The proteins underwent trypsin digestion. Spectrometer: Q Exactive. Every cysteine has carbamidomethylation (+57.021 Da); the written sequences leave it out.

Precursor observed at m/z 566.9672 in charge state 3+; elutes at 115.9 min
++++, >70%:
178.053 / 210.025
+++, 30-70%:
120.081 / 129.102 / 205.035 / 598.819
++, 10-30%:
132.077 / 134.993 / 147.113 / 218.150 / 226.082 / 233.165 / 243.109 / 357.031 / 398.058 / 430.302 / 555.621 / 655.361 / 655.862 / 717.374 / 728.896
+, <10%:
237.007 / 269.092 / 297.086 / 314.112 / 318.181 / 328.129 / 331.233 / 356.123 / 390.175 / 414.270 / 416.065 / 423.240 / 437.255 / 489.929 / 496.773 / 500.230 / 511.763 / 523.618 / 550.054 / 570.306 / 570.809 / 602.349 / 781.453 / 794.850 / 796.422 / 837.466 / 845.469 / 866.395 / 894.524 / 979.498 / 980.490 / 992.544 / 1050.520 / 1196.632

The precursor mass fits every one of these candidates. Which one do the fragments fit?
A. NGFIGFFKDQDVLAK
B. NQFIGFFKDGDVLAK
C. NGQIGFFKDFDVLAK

Select B (NQFIGFFKDGDVLAK). Matched ions (b and y): 4 for A, 17 for B and 4 for C.

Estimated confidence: near certain, 99%
Peak annotations: 147.113 = y1, 218.150 = y2, 331.233 = y3, 430.302 = y4, 602.349 = y6, 717.374 = y7, 845.469 = y8, 423.240 = y8 2+, 992.544 = y9, 496.773 = y9 2+, 570.306 = y10 2+, 1196.632 = y11, 598.819 = y11 2+, 655.361 = y12 2+, 728.896 = y13 2+, 243.109 = b2, 390.175 = b3, 129.102 = y1-H2O, 226.082 = b2-NH3, 318.181 = internal FIG, 120.081 = immonium F, 655.862 = y12 2+ isotope